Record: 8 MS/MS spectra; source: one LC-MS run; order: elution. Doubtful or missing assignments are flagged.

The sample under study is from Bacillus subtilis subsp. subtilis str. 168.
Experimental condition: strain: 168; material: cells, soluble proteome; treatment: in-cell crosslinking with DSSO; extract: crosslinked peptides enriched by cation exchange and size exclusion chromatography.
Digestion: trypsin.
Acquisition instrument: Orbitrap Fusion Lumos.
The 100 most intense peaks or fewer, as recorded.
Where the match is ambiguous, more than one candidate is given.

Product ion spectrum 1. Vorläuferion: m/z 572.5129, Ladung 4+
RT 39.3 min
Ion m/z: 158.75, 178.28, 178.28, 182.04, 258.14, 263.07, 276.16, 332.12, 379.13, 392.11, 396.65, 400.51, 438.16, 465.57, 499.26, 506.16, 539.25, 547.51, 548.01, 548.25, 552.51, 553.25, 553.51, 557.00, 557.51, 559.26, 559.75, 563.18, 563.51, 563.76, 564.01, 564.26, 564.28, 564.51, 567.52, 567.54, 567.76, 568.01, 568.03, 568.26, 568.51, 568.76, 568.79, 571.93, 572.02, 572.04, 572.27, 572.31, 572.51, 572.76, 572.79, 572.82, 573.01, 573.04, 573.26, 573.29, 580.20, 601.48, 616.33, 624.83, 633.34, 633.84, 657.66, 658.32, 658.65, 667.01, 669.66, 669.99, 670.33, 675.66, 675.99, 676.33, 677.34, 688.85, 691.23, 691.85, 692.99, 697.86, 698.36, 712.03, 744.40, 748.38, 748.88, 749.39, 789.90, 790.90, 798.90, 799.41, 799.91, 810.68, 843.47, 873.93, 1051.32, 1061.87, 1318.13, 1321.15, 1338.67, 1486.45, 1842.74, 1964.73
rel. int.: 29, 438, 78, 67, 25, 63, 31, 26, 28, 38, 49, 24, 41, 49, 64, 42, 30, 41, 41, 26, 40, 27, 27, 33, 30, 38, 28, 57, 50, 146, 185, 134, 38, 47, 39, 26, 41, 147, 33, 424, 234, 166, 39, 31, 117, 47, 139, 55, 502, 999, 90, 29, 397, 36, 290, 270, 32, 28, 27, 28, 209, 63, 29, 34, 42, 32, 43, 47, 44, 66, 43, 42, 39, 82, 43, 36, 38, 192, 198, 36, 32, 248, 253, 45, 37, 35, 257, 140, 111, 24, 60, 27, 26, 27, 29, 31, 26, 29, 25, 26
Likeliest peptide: DM[+15.9949]ENGQTTEGDHLHGFLIEK
Posterior probability: 0.50
Close rivals: DM[+15.9949]ENGQTTEGDHLHGFLLEK (0.50)
Leucine and isoleucine cannot be told apart here.
Annotation, taking the likeliest candidate: 258.14 -> y2-H2O; 263.07 -> b2; 276.16 -> y2; 392.11 -> b3; 465.57 -> y12(3+); 499.26 -> y13(3+); 506.16 -> b4; 563.18 -> b5; 568.01 -> precursor-H2O(4+); 568.26 -> precursor-NH3(4+); 568.51 -> precursor-NH3(4+) iso1; 568.76 -> precursor-NH3(4+) iso2; 572.51 -> precursor(4+); 572.76 -> precursor(4+) iso1; 573.01 -> precursor(4+) iso2; 573.26 -> precursor(4+) iso3; 633.34 -> y11(2+); 633.84 -> y11(2+) iso1; 675.66 -> y18(3+); 675.99 -> y18(3+) iso1; 676.33 -> y18(3+) iso2; 688.85 -> y12-H2O(2+); 691.23 -> b6; 697.86 -> y12(2+); 698.36 -> y12(2+) iso1; 748.38 -> y13(2+); 748.88 -> y13(2+) iso1; 749.39 -> y13(2+) iso2; 789.90 -> y14-H2O(2+); 798.90 -> y14(2+); 799.41 -> y14(2+) iso1; 799.91 -> y14(2+) iso2; 843.47 -> y7

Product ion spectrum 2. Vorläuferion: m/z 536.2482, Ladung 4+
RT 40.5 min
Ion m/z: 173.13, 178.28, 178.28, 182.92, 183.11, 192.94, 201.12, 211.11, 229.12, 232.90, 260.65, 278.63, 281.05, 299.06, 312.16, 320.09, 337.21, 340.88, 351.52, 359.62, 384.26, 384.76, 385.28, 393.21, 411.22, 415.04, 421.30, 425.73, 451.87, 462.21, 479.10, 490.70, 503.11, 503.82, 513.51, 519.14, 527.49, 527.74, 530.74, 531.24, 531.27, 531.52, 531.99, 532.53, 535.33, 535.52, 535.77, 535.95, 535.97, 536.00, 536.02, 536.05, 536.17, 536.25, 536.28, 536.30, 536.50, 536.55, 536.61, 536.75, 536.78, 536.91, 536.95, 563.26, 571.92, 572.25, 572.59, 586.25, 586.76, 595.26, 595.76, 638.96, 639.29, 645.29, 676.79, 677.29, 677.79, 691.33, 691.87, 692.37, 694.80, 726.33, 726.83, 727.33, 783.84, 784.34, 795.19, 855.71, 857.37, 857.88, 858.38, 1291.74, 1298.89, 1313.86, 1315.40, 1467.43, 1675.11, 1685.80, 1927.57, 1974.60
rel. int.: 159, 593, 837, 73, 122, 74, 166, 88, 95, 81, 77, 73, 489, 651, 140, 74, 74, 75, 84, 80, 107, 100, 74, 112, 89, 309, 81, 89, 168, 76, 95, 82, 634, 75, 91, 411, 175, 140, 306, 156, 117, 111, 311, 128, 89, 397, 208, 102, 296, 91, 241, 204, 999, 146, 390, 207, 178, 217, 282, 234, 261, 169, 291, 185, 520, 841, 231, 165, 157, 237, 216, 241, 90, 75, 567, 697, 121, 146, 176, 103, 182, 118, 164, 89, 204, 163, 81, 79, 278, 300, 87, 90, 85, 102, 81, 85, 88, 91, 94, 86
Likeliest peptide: EVTVFDVYEGEHM[+15.9949]EEGKK
Posterior probability: 0.90
Chemical formula: C93H140N22O34S
Precursor mass error: +0.6 ppm
From protein: Phenylalanine--tRNA ligase beta subunit (pheT, P17922)
Location: 746-763
Species: Bacillus subtilis
Annotation: 201.12 -> a2; 211.11 -> b2-H2O; 229.12 -> b2; 312.16 -> b3-H2O; 411.22 -> b4-H2O; 530.74 -> y9(2+); 531.24 -> y9(2+) iso1; 531.99 -> precursor-NH3(4+); 536.25 -> precursor(4+); 536.50 -> precursor(4+) iso1; 563.26 -> y10-CH4SO(2+); 571.92 -> y14(3+); 572.25 -> y14(3+) iso1; 572.59 -> y14(3+) iso2; 586.25 -> y10-H2O(2+); 586.76 -> y10-H2O(2+) iso1; 595.26 -> y10(2+); 595.76 -> y10(2+) iso1; 676.79 -> y11(2+); 677.29 -> y11(2+) iso1; 677.79 -> y11(2+) iso2; 691.33 -> b6; 726.33 -> y12(2+); 726.83 -> y12(2+) iso1; 727.33 -> y12(2+) iso2; 783.84 -> y13(2+); 784.34 -> y13(2+) iso1; 857.37 -> y14(2+); 857.88 -> y14(2+) iso1; 858.38 -> y14(2+) iso2

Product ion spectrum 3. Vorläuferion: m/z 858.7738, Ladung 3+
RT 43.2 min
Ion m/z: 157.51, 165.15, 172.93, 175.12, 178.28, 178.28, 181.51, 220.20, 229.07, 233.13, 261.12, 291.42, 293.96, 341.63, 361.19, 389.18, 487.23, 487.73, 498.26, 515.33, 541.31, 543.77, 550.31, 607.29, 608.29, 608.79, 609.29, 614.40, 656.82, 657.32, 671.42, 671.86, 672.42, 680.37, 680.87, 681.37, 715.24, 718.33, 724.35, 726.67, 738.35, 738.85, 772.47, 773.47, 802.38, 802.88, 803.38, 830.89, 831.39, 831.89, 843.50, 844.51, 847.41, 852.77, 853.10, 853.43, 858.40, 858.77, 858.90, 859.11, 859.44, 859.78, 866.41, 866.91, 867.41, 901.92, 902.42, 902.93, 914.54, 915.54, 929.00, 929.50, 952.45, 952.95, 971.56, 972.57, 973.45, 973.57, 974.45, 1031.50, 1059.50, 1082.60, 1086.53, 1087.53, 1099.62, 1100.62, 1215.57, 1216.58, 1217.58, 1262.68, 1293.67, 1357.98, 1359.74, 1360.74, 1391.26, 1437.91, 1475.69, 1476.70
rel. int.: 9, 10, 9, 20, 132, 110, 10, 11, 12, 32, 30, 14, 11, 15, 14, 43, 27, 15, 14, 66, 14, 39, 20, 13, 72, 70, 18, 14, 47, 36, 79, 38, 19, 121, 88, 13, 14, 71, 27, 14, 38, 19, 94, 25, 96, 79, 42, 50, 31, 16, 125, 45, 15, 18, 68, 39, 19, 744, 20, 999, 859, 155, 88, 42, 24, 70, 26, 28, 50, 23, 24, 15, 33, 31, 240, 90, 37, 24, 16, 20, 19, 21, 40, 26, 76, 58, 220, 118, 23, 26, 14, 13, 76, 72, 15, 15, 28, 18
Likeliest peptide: IESHNHPSALEPYQGAATGVGGIIR
Posterior probability: 0.99
Chemical formula: C112H176N34O36
Precursor mass error: +0.4 ppm
From protein: Phosphoribosylformylglycinamidine synthase subunit PurL (purL, P12042)
Location: 97-121
Species: Bacillus subtilis
Annotation: 175.12 -> y1; 233.13 -> PY-CO internal; 261.12 -> PY internal; 389.18 -> PYQ internal; 487.23 -> b9(2+); 487.73 -> b9(2+) iso1; 498.26 -> PSALE internal; 515.33 -> y5; 541.31 -> y12-H2O(2+); 543.77 -> b10(2+); 550.31 -> y12(2+); 608.29 -> b11(2+); 608.79 -> b11(2+) iso1; 609.29 -> b11(2+) iso2; 614.40 -> y6; 656.82 -> b12(2+); 657.32 -> b12(2+) iso1; 671.42 -> y7; 671.86 -> y14-NH3(2+); 672.42 -> y7 iso1; 680.37 -> y14(2+); 680.87 -> y14(2+) iso1; 681.37 -> y14(2+) iso2; 718.33 -> b6; 738.35 -> b13(2+); 738.85 -> b13(2+) iso1; 772.47 -> y8; 773.47 -> y8 iso1; 802.38 -> b14(2+); 802.88 -> b14(2+) iso1; 803.38 -> b14(2+) iso2; 830.89 -> b15(2+); 831.39 -> b15(2+) iso1; 831.89 -> b15(2+) iso2; 843.50 -> y9; 844.51 -> y9 iso1; 852.77 -> precursor-H2O(3+); 853.10 -> precursor-NH3(3+); 853.43 -> precursor-NH3(3+) iso1; 858.77 -> precursor(3+); 859.11 -> precursor(3+) iso1; 859.44 -> precursor(3+) iso2; 859.78 -> precursor(3+) iso3; 866.41 -> b16(2+); 866.91 -> b16(2+) iso1; 867.41 -> b16(2+) iso2; 901.92 -> b17(2+); 902.42 -> b17(2+) iso1; 902.93 -> b17(2+) iso2; 914.54 -> y10; 915.54 -> y10 iso1; 929.00 -> y19(2+); 929.50 -> y19(2+) iso1; 952.45 -> b18(2+); 952.95 -> b18(2+) iso1; 971.56 -> y11; 972.57 -> y11 iso1; 973.45 -> b9; 973.57 -> y11 iso2; 974.45 -> b9 iso1; 1082.60 -> y12-NH3; 1086.53 -> b10; 1087.53 -> b10 iso1; 1099.62 -> y12; 1100.62 -> y12 iso1; 1215.57 -> b11; 1216.58 -> b11 iso1; 1217.58 -> b11 iso2; 1262.68 -> y13; 1359.74 -> y14; 1360.74 -> y14 iso1; 1475.69 -> b13; 1476.70 -> b13 iso1

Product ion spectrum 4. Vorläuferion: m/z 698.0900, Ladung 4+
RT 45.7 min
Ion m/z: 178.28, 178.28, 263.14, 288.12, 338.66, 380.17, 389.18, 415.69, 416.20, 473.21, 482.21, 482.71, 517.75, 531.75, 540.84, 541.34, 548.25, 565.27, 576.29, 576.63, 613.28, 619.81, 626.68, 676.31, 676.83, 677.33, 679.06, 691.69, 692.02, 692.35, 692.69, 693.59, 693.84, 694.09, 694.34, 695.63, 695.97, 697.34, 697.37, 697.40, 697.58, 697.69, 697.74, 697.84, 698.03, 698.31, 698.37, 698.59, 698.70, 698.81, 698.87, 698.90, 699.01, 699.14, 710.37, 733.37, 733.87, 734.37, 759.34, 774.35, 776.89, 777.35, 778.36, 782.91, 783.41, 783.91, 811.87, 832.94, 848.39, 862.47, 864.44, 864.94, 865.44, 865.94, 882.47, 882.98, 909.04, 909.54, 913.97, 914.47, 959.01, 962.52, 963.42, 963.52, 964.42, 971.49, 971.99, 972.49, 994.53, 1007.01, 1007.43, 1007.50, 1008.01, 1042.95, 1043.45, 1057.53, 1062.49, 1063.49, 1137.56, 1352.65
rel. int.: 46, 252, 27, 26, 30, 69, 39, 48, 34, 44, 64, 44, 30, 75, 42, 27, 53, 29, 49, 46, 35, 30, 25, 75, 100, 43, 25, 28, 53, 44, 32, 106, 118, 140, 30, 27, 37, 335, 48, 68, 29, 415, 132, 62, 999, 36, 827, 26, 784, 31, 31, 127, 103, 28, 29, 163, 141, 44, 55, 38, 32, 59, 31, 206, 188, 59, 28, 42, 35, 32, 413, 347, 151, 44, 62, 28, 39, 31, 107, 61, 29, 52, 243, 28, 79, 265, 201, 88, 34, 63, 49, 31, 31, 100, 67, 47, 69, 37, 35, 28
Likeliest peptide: RDFEQTADVYVINTC[+71.0371]TVTNTGDKK
Posterior probability: 0.90
From protein: Threonylcarbamoyladenosine tRNA methylthiotransferase MtaB (mtaB, P54462)
Location: 33-56
Species: Bacillus subtilis
Annotation: 263.14 -> VY internal; 288.12 -> TAD internal; 338.66 -> b5(2+); 380.17 -> b6-H2O(2+); 389.18 -> b6(2+); 415.69 -> b7-H2O(2+); 416.20 -> b7-H2O(2+) iso1; 473.21 -> b8-H2O(2+); 482.21 -> b8(2+); 482.71 -> b8(2+) iso1; 531.75 -> b9(2+); 548.25 -> b4; 613.28 -> b10(2+); 619.81 -> y11(2+); 676.31 -> b5; 676.83 -> y12(2+); 677.33 -> y12(2+) iso1; 693.59 -> precursor-H2O(4+); 693.84 -> precursor-NH3(4+); 694.09 -> precursor-NH3(4+) iso1; 694.34 -> precursor-NH3(4+) iso2; 733.37 -> y13(2+); 733.87 -> y13(2+) iso1; 734.37 -> y13(2+) iso2; 759.34 -> b6-H2O; 777.35 -> b6; 778.36 -> b6 iso1; 782.91 -> y14(2+); 783.41 -> y14(2+) iso1; 783.91 -> y14(2+) iso2; 848.39 -> b7; 862.47 -> y8; 864.44 -> y15(2+); 864.94 -> y15(2+) iso1; 865.44 -> y15(2+) iso2; 865.94 -> y15(2+) iso3; 913.97 -> y16(2+); 914.47 -> y16(2+) iso1; 963.42 -> b8; 964.42 -> b8 iso1; 971.49 -> y17(2+); 971.99 -> y17(2+) iso1; 972.49 -> y17(2+) iso2; 1007.01 -> y18(2+); 1007.50 -> y18(2+) iso1; 1008.01 -> y18(2+) iso2; 1057.53 -> y19(2+); 1062.49 -> b9; 1063.49 -> b9 iso1; 1137.56 -> y10; 1352.65 -> y12

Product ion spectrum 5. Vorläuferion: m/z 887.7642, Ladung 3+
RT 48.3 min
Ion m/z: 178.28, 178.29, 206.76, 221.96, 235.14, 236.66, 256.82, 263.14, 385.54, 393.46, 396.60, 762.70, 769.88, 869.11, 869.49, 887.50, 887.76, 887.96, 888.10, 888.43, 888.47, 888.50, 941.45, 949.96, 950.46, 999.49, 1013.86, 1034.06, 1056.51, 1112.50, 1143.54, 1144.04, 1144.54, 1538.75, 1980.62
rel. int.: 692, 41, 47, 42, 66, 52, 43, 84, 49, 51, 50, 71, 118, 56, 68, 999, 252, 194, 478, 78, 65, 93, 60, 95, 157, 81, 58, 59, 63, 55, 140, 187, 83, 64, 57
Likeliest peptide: VYIC[+71.0371]NVMTQPGETLHYTAADHVK
Posterior probability: 0.90
From protein: Gluconeogenesis factor (mgfK, O06974)
Location: 214-236
Species: Bacillus subtilis
Annotation: 235.14 -> a2; 263.14 -> b2; 769.88 -> y14(2+); 887.76 -> precursor(3+); 888.10 -> precursor(3+) iso1; 888.43 -> precursor(3+) iso2; 941.45 -> y17-NH3(2+); 949.96 -> y17(2+); 950.46 -> y17(2+) iso1; 999.49 -> y18(2+); 1056.51 -> y19(2+); 1143.54 -> y20(2+); 1144.04 -> y20(2+) iso1; 1144.54 -> y20(2+) iso2; 1538.75 -> y14

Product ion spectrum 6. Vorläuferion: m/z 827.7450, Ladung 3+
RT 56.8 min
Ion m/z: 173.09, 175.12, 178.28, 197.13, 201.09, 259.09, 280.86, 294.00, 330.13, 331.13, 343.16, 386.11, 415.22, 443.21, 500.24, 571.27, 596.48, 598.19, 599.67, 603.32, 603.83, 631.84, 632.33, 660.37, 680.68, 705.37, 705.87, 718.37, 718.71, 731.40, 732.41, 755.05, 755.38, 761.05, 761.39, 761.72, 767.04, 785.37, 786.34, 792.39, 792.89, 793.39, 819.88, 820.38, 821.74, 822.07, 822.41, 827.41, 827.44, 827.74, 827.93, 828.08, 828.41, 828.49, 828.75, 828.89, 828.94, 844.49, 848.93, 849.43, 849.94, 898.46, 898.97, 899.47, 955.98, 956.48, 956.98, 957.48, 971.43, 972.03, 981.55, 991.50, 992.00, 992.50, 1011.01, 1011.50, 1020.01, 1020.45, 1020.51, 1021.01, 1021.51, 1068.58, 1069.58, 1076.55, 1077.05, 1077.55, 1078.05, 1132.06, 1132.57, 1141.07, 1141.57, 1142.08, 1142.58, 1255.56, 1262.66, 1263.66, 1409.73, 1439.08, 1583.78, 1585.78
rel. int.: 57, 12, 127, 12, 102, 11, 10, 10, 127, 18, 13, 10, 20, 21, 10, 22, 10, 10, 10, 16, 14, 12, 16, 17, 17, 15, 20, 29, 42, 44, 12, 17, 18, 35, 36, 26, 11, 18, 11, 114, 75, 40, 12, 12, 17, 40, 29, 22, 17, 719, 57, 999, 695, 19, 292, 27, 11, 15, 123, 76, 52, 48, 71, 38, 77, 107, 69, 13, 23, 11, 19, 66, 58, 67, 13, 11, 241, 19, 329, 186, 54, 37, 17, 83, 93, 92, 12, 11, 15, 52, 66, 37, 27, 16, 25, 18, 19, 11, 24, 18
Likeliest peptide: AEELGADVIC[+71.0371]FGHSHIAGSEVLR
Posterior probability: 0.90
From protein: Probable metallophosphoesterase YsnB (ysnB, P94559)
Location: 95-117
Species: Bacillus subtilis
Annotation: 173.09 -> a2; 175.12 -> y1; 201.09 -> b2; 259.09 -> EE internal; 330.13 -> b3; 331.13 -> b3 iso1; 343.16 -> GADV internal; 415.22 -> a4; 443.21 -> b4; 500.24 -> b5; 571.27 -> b6; 603.32 -> y11(2+); 603.83 -> y11(2+) iso1; 631.84 -> y12(2+); 632.33 -> y12(2+) iso1; 660.37 -> y6; 705.37 -> y13(2+); 705.87 -> y13(2+) iso1; 731.40 -> y7; 732.41 -> y7 iso1; 761.05 -> y21(3+); 761.39 -> y21(3+) iso1; 761.72 -> y21(3+) iso2; 785.37 -> b8; 792.39 -> y14(2+); 792.89 -> y14(2+) iso1; 793.39 -> y14(2+) iso2; 821.74 -> precursor-H2O(3+); 822.07 -> precursor-NH3(3+); 822.41 -> precursor-NH3(3+) iso1; 827.74 -> precursor(3+); 828.08 -> precursor(3+) iso1; 828.41 -> precursor(3+) iso2; 828.75 -> precursor(3+) iso3; 844.49 -> y8; 848.93 -> y15(2+); 849.43 -> y15(2+) iso1; 849.94 -> y15(2+) iso2; 955.98 -> y17(2+); 956.48 -> y17(2+) iso1; 956.98 -> y17(2+) iso2; 957.48 -> y17(2+) iso3; 981.55 -> y9; 991.50 -> y18(2+); 992.00 -> y18(2+) iso1; 992.50 -> y18(2+) iso2; 1011.01 -> y19-H2O(2+); 1011.50 -> y19-H2O(2+) iso1; 1020.01 -> y19(2+); 1020.51 -> y19(2+) iso1; 1021.01 -> y19(2+) iso2; 1021.51 -> y19(2+) iso3; 1068.58 -> y10; 1069.58 -> y10 iso1; 1076.55 -> y20(2+); 1077.05 -> y20(2+) iso1; 1077.55 -> y20(2+) iso2; 1078.05 -> y20(2+) iso3; 1132.06 -> y21-H2O(2+); 1132.57 -> y21-H2O(2+) iso1; 1141.07 -> y21(2+); 1141.57 -> y21(2+) iso1; 1142.08 -> y21(2+) iso2; 1142.58 -> y21(2+) iso3; 1262.66 -> y12; 1263.66 -> y12 iso1; 1409.73 -> y13; 1583.78 -> y14

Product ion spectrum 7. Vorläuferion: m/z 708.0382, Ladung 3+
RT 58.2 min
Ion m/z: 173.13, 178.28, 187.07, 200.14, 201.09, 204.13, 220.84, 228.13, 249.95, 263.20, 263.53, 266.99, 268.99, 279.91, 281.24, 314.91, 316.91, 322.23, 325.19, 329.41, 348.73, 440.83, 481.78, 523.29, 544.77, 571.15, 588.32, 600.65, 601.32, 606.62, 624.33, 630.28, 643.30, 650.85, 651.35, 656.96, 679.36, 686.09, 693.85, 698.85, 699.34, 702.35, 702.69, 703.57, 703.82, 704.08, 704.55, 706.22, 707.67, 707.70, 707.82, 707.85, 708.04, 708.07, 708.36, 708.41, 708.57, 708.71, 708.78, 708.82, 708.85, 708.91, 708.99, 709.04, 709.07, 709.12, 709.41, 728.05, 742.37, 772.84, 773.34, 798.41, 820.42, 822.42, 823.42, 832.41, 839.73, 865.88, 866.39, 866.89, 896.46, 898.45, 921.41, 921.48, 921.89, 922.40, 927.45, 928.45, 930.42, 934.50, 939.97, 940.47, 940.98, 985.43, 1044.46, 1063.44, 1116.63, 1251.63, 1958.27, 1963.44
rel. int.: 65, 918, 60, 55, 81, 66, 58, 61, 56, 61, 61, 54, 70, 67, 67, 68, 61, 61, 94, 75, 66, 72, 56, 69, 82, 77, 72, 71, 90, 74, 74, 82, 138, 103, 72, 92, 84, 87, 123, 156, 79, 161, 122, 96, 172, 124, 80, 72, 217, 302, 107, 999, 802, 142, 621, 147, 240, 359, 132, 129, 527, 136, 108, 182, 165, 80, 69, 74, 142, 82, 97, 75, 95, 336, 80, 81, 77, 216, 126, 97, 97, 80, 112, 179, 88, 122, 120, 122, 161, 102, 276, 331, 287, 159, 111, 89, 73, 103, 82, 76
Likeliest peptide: EADHKPEPIAIVGMSGVFPK
Posterior probability: 0.90
Chemical formula: C96H152N24O28S
Precursor mass error: -0.0 ppm
From protein: Polyketide synthase PksN (pksN, O31782)
Location: 4071-4090
Species: Bacillus subtilis
Annotation: 201.09 -> b2; 544.77 -> b10(2+); 601.32 -> b11(2+); 650.85 -> b12(2+); 651.35 -> b12(2+) iso1; 679.36 -> b13(2+); 708.04 -> precursor(3+); 822.42 -> y8; 823.42 -> y8 iso1; 921.48 -> y9; 939.97 -> b18(2+); 940.47 -> b18(2+) iso1; 940.98 -> b18(2+) iso2

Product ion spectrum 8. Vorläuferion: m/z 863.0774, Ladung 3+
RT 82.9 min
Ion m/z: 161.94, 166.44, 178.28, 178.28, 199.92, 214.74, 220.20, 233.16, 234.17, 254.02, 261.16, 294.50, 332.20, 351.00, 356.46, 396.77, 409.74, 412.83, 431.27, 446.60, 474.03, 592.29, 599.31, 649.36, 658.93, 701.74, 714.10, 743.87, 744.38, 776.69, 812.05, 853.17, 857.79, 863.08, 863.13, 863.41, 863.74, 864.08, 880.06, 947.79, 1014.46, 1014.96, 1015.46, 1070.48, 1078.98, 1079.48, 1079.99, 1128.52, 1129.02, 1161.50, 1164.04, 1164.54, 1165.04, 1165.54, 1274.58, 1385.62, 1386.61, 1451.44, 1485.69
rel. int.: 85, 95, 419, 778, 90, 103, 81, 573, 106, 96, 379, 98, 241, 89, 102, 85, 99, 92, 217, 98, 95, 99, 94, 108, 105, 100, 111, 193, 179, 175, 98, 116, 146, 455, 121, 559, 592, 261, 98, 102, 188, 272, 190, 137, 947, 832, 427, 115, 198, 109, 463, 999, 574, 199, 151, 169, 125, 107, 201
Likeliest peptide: FIAVESDNNIVGMIETFDC[+71.0371]DRK
Posterior probability: 0.90
From protein: SPbeta prophage-derived uncharacterized N-acetyltransferase YokL (yokL, O31995)
Location: 62-83
Species: Bacillus subtilis
Annotation: 233.16 -> a2; 234.17 -> a2 iso1; 261.16 -> b2; 332.20 -> b3; 431.27 -> b4; 592.29 -> y4; 863.08 -> precursor(3+); 863.41 -> precursor(3+) iso1; 863.74 -> precursor(3+) iso2; 864.08 -> precursor(3+) iso3; 1014.46 -> y17(2+); 1014.96 -> y17(2+) iso1; 1015.46 -> y17(2+) iso2; 1078.98 -> y18(2+); 1079.48 -> y18(2+) iso1; 1079.99 -> y18(2+) iso2; 1128.52 -> y19(2+); 1129.02 -> y19(2+) iso1; 1164.04 -> y20(2+); 1164.54 -> y20(2+) iso1; 1165.04 -> y20(2+) iso2; 1165.54 -> y20(2+) iso3; 1385.62 -> y11; 1386.61 -> y11 iso1